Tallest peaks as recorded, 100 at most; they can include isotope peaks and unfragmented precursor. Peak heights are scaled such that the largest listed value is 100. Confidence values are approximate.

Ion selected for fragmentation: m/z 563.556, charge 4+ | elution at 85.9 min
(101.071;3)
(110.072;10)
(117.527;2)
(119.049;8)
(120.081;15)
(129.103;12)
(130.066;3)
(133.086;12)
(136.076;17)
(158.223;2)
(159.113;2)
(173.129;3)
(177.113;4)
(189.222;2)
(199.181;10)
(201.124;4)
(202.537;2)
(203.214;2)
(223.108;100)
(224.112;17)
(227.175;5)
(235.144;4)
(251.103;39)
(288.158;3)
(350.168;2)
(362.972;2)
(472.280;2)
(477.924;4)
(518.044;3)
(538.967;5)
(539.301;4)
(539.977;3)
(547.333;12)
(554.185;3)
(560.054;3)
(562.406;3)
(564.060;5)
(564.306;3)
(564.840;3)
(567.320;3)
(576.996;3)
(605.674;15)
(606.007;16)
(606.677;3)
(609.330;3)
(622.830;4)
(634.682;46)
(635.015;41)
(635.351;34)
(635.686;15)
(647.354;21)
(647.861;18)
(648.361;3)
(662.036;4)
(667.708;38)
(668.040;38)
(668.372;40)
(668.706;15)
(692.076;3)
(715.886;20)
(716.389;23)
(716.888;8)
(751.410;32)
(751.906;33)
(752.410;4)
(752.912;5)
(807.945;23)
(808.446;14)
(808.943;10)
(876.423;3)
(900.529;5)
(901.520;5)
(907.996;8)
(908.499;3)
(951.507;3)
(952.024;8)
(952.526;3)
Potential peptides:
* SYVSSLLAHYLFQGGLRSPR, 90%
PTMs: none; Explained intensity: 84%; Backbone bonds with an ion: 7 of 19; Protein match: Torsin-2A (TOR2A, Q5JU69); Organism: Homo sapiens
Peaks accounted for:
- 647.354: y11^2+
- 715.886: y12^2+
- 751.410: y13^2+
- 807.945: y14^2+
- 538.967: y14^3+
- 907.996: y16^2+
- 605.674: y16^3+
- 951.507: y17^2+
- 634.682: y17^3+
- 667.708: y18^3+
- 251.103: b2
- 350.168: b3
- 223.108: a2
- 173.129: int. SL-CO
- 199.181: int. LL-CO
- 201.124: int. SL
- 227.175: int. LL
- 101.071: imm. Q
- 110.072: imm. H
- 120.081: imm. F
- 136.076: imm. Y
- 224.112: a2 M+1
- 539.301: y14^3+ M+1
- 606.007: y16^3+ M+1
- 635.015: y17^3+ M+1
- 635.351: y17^3+ M+2
- 635.686: y17^3+ M+3
- 647.861: y11^2+ M+1
- 648.361: y11^2+ M+2
- 668.040: y18^3+ M+1
- 668.372: y18^3+ M+2
- 668.706: y18^3+ M+3
- 716.389: y12^2+ M+1
- 716.888: y12^2+ M+2
- 751.906: y13^2+ M+1
- 752.410: y13^2+ M+2
- 752.912: y13^2+ M+3
- 808.446: y14^2+ M+1
- 808.943: y14^2+ M+2
- 908.499: y16^2+ M+1

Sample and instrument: Species: Homo sapiens. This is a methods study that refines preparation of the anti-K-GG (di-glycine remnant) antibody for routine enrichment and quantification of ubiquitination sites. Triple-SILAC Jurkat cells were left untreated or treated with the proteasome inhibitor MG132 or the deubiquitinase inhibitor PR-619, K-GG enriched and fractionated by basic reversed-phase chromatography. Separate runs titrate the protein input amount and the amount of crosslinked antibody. Sample conditions: extract: K-GG peptide immunoprecipitation; treatment: none. Protein cleavage by trypsin. Fragmentation technique: HCD.